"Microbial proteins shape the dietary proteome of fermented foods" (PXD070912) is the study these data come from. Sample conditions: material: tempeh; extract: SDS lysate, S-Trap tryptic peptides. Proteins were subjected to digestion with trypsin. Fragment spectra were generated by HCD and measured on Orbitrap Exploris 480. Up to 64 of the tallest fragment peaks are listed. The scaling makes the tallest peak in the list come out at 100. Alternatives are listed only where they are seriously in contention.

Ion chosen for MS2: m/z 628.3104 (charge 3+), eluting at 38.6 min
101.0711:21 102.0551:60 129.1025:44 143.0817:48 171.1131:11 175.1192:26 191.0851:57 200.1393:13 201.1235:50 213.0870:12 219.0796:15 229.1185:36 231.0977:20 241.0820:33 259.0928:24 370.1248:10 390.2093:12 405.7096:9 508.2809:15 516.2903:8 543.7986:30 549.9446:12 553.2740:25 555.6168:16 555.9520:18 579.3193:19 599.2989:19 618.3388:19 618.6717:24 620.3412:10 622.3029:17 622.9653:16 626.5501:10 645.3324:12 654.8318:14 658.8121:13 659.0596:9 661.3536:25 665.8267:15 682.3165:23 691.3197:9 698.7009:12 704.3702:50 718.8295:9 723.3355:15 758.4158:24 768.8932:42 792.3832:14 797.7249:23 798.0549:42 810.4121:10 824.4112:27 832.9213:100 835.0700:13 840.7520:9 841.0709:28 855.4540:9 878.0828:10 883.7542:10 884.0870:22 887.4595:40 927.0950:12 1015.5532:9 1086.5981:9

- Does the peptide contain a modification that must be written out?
  Negative.

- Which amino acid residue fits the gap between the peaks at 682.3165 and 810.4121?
  Gap: 128.0956 | Match: lysine (K) | Residue mass: 128.0950

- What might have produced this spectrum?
  SMQEVRVQDKEYGTGR (0.99)

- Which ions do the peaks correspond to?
  101.0711 (Imm-Q), 102.0551 (Imm-E), 175.1192 (y1), 191.0851 (a2), 219.0796 (b2), 390.2093 (y4), 405.7096 (y7^2), 553.2740 (y5), 555.6168 (y14^3), 555.9520 (y14^3 iso1), 599.2989 (y15^3), 622.3029 (parent-18^3), 654.8318 (y11^2), 665.8267 (b11^2), 682.3165 (y6), 704.3702 (y12^2), 768.8932 (y13^2), 810.4121 (y7), 824.4112 (y14-17^2), 832.9213 (y14^2)
Probably co-isolated: VAAKELEQVNR/2 at m/z 628.85, with 171.1131 (b2), 516.2903 (y4), 645.3324 (y5), 758.4158 (y6), 887.4595 (y7), 1015.5532 (y8), 1086.5981 (y9)